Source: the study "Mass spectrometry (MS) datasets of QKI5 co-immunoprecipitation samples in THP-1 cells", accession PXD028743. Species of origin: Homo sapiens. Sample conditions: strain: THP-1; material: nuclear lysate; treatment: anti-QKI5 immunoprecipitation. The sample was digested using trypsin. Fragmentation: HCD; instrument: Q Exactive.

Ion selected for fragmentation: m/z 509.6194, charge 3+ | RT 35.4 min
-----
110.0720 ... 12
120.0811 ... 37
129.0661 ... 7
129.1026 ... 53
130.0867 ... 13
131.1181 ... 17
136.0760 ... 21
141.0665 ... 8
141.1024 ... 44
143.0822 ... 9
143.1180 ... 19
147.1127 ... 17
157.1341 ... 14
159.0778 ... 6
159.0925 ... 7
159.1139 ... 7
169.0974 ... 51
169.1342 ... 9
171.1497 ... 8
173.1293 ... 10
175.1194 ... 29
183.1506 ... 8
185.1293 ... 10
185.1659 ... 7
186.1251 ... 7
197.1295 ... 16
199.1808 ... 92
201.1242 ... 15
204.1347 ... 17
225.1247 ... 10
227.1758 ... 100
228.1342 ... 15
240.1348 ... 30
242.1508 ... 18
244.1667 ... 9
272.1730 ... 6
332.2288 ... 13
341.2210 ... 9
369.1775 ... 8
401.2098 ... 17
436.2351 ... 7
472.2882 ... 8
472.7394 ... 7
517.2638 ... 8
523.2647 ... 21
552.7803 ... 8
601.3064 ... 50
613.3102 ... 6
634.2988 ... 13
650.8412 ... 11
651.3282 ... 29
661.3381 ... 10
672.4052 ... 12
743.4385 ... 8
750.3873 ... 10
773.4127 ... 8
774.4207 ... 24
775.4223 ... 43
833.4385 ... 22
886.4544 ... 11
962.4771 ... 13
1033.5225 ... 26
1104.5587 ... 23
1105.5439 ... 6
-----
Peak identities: 147.1127: y1 +K, 332.2288: y2 +K[Carbamidomethyl], 833.4385: y7, 962.4771: y8 +E, 1033.5225: y9 +A, 517.2638: y9²⁺, 1104.5587: y10 +A, 552.7803: y10²⁺, 601.3064: y11²⁺ +P, 401.2098: y11³⁺, 650.8412: y12²⁺ +V, 227.1758: b2 +LL, 129.1026: y1-H2O, 130.0867: y1-NH3, 472.7394: y8-H2O²⁺, 199.1808: a2, 240.1348: int PAA, 369.1775: int PAAE
Match: LLVPAAEGEDSLK[Carbamidomethyl]K
ID confidence: 70%
Neutral mass: 1525.836 Da